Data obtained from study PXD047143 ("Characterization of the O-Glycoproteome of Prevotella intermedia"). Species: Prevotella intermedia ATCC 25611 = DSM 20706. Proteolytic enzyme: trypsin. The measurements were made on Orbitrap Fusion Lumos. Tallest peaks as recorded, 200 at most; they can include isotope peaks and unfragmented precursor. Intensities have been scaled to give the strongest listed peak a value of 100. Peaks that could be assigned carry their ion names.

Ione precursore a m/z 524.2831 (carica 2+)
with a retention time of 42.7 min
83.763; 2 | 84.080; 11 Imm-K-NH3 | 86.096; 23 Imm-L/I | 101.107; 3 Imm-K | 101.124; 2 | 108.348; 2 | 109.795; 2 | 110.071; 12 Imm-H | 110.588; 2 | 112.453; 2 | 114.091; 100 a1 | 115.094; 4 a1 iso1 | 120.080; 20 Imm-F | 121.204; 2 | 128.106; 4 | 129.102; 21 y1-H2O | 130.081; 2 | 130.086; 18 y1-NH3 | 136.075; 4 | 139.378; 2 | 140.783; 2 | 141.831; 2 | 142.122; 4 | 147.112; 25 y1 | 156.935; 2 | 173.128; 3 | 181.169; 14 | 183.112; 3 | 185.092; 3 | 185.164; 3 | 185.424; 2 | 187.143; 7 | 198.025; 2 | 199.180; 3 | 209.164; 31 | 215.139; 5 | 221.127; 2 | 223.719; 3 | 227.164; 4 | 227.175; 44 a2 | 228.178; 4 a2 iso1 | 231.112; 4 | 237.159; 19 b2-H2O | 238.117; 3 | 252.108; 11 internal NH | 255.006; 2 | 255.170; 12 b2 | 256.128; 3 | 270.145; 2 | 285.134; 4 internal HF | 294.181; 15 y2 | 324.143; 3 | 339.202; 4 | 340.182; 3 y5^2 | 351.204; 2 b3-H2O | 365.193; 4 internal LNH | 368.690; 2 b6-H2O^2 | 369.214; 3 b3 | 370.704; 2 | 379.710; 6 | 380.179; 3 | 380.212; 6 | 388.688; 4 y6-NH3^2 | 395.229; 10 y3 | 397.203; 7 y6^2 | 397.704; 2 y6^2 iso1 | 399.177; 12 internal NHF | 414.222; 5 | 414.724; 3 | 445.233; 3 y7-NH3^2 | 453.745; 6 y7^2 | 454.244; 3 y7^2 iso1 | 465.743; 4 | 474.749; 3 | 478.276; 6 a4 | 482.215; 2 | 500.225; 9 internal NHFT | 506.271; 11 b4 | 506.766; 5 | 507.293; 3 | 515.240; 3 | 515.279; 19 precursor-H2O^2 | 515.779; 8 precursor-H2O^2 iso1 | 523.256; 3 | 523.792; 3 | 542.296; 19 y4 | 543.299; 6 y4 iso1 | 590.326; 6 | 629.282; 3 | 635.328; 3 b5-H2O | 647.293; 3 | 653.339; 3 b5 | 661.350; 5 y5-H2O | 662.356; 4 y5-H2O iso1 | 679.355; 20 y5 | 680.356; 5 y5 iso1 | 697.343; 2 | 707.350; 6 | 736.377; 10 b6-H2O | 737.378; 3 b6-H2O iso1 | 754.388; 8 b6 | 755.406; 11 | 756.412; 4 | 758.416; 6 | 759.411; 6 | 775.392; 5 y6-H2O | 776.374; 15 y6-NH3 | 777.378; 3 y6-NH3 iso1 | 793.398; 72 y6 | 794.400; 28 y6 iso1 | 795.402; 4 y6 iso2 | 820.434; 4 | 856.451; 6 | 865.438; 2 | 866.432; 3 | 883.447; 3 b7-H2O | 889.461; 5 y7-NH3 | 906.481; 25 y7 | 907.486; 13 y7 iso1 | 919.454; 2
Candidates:
1) [+42.0106]-VLNHFTFK: fairly high
Mods: acetylation on the N-terminus; Backbone bonds with an ion: 7 of 7